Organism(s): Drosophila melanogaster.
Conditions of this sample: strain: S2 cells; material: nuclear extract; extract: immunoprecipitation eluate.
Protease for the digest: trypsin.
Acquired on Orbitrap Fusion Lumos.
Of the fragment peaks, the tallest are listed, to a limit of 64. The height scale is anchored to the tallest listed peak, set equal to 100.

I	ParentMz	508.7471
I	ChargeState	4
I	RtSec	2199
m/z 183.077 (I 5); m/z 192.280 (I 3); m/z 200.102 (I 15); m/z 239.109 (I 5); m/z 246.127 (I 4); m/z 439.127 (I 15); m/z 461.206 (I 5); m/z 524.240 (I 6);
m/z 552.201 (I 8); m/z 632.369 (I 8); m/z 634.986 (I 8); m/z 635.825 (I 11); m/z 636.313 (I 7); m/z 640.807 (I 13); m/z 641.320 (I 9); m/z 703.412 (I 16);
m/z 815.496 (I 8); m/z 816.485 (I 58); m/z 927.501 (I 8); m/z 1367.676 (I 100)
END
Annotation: 635.83 is y10^2 | 1367.68 is y11 +P | 439.13 is b3 +YDC(+57.02)
Top candidate: YDC(+57.02)LIPTLEHQKEEEK
Match probability: 60%
Next best: something unlisted, probability 40%
Neutral mass: 2030.959 Da